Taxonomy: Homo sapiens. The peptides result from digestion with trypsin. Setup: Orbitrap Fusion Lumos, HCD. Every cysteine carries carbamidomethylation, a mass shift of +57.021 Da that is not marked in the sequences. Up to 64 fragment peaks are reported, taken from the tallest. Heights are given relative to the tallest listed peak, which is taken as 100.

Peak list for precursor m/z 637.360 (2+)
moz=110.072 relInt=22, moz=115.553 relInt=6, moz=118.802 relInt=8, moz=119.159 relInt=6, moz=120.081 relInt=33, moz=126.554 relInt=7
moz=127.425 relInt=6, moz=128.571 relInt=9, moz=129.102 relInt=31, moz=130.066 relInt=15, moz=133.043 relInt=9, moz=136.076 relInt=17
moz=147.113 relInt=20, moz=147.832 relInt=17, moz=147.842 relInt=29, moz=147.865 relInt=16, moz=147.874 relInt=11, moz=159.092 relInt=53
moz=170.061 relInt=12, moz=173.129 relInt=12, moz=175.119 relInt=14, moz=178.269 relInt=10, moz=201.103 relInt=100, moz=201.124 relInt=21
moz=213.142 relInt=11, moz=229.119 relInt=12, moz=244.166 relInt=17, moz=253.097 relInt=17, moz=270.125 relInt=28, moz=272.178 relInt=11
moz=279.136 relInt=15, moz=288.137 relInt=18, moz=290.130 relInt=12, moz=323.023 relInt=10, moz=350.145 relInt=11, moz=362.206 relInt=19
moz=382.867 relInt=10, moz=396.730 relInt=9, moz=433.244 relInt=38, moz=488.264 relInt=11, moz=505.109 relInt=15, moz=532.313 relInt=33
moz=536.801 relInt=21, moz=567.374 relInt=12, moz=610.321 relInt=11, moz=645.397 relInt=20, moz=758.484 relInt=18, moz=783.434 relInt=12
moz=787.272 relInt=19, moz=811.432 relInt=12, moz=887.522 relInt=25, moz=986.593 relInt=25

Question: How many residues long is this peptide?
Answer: A total of 11 residues.

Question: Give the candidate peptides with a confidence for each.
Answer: {"WTVELIVANTK": "99%"}

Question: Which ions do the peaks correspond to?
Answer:
129.102	y1-H2O
147.113	y1
159.092	Imm-W
270.125	b2-H2O
288.137	b2
362.206	y3
433.244	y4
532.313	y5
645.397	y6
758.484	y7
887.522	y8
986.593	y9